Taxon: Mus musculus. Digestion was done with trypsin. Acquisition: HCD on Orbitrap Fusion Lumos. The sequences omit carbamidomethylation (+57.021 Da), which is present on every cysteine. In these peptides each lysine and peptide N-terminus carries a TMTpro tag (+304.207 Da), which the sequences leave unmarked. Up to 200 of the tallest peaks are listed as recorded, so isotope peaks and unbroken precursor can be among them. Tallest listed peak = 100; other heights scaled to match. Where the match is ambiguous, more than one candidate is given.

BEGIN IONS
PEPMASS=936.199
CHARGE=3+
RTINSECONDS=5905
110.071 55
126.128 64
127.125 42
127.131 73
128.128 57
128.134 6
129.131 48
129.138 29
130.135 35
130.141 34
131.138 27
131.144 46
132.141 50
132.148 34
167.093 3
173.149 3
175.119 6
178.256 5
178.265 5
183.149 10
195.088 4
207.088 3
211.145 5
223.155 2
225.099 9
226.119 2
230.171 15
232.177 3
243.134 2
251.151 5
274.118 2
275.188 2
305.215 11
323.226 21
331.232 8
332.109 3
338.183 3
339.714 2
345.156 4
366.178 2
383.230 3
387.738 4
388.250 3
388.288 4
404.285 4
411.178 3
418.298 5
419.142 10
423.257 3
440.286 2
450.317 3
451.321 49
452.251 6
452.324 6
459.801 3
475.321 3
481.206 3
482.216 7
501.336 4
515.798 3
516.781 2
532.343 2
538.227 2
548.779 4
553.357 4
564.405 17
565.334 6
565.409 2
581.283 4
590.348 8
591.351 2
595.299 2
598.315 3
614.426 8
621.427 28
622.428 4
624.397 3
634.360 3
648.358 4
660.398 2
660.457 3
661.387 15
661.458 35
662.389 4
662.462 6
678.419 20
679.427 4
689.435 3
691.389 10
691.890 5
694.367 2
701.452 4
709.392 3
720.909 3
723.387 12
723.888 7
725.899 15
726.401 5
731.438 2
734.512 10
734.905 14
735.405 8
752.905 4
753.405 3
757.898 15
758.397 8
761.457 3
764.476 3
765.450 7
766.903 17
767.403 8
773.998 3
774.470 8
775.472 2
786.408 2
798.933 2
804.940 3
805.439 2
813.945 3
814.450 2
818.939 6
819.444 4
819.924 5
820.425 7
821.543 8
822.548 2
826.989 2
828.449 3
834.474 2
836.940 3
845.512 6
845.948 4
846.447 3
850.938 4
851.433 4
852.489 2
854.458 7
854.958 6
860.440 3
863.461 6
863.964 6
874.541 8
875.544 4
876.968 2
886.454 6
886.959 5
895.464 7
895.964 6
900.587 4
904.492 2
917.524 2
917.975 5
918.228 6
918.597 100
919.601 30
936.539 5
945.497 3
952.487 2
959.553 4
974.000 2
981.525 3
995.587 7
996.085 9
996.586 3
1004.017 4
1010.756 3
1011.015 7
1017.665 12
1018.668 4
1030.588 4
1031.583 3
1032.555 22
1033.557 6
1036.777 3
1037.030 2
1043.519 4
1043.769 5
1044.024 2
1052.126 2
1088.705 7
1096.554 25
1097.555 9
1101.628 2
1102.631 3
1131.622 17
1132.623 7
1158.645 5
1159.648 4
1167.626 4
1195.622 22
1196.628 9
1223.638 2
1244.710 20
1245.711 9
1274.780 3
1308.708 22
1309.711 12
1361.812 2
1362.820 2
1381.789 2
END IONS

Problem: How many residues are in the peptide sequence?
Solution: It contains 20 residues.

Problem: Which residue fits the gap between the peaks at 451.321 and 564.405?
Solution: The residue mass of leucine or isoleucine (L/I) is 113.084, which matches the gap of 113.084.

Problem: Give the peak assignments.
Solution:
ion	m/z
y1+ +K	451.321
y2+ +L	564.405
y3+ +G	621.427
y4+ +L	734.512
y5+ +S	821.543
y6+ +P	918.597
y6++	459.801
y7+ +V	1017.665
y8+ +A	1088.705
y9+ +W	1274.780
y10+ +S	1361.812
b1+ +M[Oxidation]	452.251
b2+ +L	565.334
b3+ +I	678.419
b4+ +S	765.450
b5+ +S	852.489
b6+ +E	981.525
b7+ +D	1096.554
b8+ +V	1195.622
b9+ +L	1308.708
b10++ +H	723.387
b11++ +S	766.903
b13++ +WA	895.464
b16++ +VPS	1037.030
y6-H2O+	900.587
b2-CH4SO+	501.336
b4-CH4SO+	701.452
b5-H2O+	834.474
b6-CH4SO+	917.524
b7-CH4SO+	1032.555
b8-CH4SO+	1131.622
b9-CH4SO+	1244.710
b11-H2O++	757.898
b12-H2O++	850.938
b13-H2O++	886.454
a8+	1167.626
internal-HS-H2O	207.088
internal-LH-CO	223.155
internal-HS	225.099
internal-LH	251.151
internal-SW	274.118
internal-SED	332.109
internal-LHS	338.183
internal-SWA	345.156
internal-HSW	411.178
internal-SSED	419.142
internal-HSWA	482.216
imm H	110.071
cleaved tag	305.215
reporter	126.128
reporter	127.125
reporter	127.131
reporter	128.128
reporter	128.134
reporter	129.131
reporter	129.138
reporter	130.135
reporter	130.141
reporter	131.138
reporter	131.144
reporter	132.141
reporter	132.148
y1+ isotope	452.324
y2+ isotope	565.409
y3+ isotope	622.428
b3+ isotope	679.427
b10++ isotope	723.888
b11-H2O++ isotope	758.397
b11++ isotope	767.403
y5+ isotope	822.548
b12-H2O++ isotope	851.433
b13-H2O++ isotope	886.959
b13++ isotope	895.964
y6+ isotope	919.601
y7+ isotope	1018.668
b7-CH4SO+ isotope	1033.557
b7+ isotope	1097.555
b8-CH4SO+ isotope	1132.623
b8+ isotope	1196.628
b9-CH4SO+ isotope	1245.711
b9+ isotope	1309.711
y10+ isotope	1362.820

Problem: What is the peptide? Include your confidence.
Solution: M[Oxidation]LISSEDVLHSWAVPSLGLK
Estimated confidence: confident

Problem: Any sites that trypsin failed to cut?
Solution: Missed sites: 0.